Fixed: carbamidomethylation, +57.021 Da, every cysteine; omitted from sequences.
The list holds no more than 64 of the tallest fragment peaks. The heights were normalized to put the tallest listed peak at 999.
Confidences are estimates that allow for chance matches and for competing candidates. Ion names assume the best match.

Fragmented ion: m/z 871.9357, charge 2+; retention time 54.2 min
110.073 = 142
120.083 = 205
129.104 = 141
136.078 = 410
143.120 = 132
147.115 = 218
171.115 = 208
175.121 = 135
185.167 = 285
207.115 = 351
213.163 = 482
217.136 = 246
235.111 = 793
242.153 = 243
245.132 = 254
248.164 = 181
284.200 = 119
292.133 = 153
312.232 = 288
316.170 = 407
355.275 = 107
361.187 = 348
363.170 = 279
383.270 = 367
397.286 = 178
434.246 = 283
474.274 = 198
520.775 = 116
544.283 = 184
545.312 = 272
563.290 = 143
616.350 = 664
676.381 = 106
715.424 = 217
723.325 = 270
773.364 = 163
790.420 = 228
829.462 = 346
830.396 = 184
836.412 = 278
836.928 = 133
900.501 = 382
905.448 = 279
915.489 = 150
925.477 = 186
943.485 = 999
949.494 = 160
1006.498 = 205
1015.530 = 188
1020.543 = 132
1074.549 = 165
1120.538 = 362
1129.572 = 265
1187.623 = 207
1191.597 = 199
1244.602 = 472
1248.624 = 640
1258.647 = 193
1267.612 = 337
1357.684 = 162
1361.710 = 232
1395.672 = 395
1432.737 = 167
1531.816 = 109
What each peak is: {"immonium F": 120.083, "y1-H2O": 129.104, "immonium Y": 136.078, "y1": 147.115, "a2": 207.115, "b2": 235.111, "internal AIG": 242.153, "y2": 248.164, "internal FNT": 363.170, "y3": 434.246, "y4": 563.290, "y5": 676.381, "y6": 790.420, "y7": 905.448, "y8": 1006.498, "y9": 1120.538, "y10": 1267.612, "y12": 1395.672}
Proposed peptide: YAIGAFNTN[Deamidated]NLEWTK
Match confidence: high
Could also be: none
PTMs: deamidation on N9 | Calculated monoisotopic mass: 1741.8312 Da | Precursor error: +14.7 ppm | Bonds covered: 12 of 14 | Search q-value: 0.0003 | Taxon: Carnobacterium maltaromaticum | Order not fixed by the main ion series: Y1-A2, G4-A5

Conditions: Conditions of this sample: material: bacterial cells; medium: meat simulation medium; time: exponential growth phase. Cleavage enzyme: trypsin. MS/MS on Q Exactive HF-X, fragmentation by HCD.